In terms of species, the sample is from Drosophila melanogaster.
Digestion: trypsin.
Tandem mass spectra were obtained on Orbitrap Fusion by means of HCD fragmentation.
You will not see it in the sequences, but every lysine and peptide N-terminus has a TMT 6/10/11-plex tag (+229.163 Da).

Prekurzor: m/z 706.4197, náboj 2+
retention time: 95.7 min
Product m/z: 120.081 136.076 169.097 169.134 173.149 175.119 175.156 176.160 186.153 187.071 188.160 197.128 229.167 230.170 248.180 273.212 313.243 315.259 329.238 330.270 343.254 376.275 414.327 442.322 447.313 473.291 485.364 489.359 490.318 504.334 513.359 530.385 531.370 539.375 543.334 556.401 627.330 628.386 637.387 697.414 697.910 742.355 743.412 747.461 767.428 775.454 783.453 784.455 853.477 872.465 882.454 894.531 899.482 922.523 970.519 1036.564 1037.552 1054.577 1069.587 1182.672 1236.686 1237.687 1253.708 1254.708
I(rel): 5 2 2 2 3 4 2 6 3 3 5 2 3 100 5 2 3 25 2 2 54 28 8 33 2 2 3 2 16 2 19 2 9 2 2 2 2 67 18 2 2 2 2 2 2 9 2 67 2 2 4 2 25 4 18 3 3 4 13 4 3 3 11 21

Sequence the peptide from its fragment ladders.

For the precursor at m/z 706.4197 in charge state 2+, the neutral mass is 1410.825 Da.

y ladder as read from the C-terminus, with water plus a proton (19.018) as the base:
y1 376.275: +357.257 = K(+229.16)
y2 490.318: +114.043 = N
y3 637.387: +147.069 = F
y4 784.455: +147.068 = F
y5 899.482: +115.027 = D
y6 970.519: +71.037 = A
y7 1069.587: +99.068 = V
Last y ion to MH+: 342.25 = L/I with the terminal +229.16

b series, read from the N-terminus, starting from a proton (1.007):
b1 343.254: +342.247 = L/I with the terminal +229.16
b2 442.322: +99.068 = V
b3 513.359: +71.037 = A
b4 628.386: +115.027 = D
b5 775.454: +147.068 = F
b6 922.523: +147.069 = F
b7 1036.564: +114.041 = N
What remains between the final b ion and the whole peptide (MH+, less water)? 357.26 = K(+229.16)

So the match is LVADFFNK, and its mass works out to 1410.828 Da. These steps cannot tell L from I.

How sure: 99%
Fragment assignments: 230.17 whole tag, 784.46 y4, 628.39 b4, 343.25 b1, 442.32 b2, 376.28 y1, 899.48 y5, 315.26 a1, 513.36 b3, 970.52 y6, 637.39 y3, 490.32 y2, 1069.59 y7, 775.45 b5, 414.33 a2, 120.08 Imm-F, 882.45 y5-NH3, 922.52 b6, 485.36 a3, 1036.56 b7, 187.07 int. AD, 473.29 y2-NH3, 697.91 precursor-NH3++, 747.46 a5, 894.53 a6, 697.41 precursor-H2O++, 767.43 y4-NH3